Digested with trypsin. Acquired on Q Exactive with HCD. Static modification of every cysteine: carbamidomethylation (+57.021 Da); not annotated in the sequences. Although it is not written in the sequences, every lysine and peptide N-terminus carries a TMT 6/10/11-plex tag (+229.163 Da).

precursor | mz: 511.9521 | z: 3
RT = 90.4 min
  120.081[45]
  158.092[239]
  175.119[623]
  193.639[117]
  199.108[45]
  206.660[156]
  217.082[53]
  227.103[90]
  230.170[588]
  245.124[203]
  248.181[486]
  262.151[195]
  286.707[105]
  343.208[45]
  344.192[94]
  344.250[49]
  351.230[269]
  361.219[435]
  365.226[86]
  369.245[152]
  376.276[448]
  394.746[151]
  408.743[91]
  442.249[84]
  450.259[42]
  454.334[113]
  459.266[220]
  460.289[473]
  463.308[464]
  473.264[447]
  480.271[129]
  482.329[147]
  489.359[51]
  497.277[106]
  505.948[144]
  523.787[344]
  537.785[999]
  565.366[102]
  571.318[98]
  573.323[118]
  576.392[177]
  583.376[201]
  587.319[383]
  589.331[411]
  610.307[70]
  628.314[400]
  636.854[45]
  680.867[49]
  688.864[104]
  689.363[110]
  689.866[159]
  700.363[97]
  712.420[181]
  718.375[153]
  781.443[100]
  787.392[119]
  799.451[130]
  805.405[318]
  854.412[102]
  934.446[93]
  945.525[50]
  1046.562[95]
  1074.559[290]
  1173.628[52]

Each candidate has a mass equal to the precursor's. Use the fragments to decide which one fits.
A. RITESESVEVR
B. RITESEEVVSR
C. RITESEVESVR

B fits best. b and y ions matched to peaks: 10 for A, 18 for B and 13 for C.

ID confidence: 0.99
Assigned peaks: 158.092 y1-17; 175.119 y1; 193.639 b1(2+); 217.082 internal ES; 230.170 tag ion; 245.124 y2-17; 262.151 y2; 343.208 y3-18; 344.192 y3-17; 361.219 y3; 365.226 b4(2+); 408.743 b5(2+); 460.289 y4; 473.264 b6(2+); 482.329 b2-17; 505.948 parent-18(3+); 537.785 b7(2+); 571.318 y5-18; 583.376 b3-17; 587.319 b8(2+); 589.331 y5; 636.854 b9(2+); 700.363 y6-18; 712.420 b4-17; 718.375 y6; 787.392 y7-18; 799.451 b5-17; 805.405 y7; 934.446 y8; 945.525 b6; 1046.562 a7; 1074.559 b7; 1173.628 b8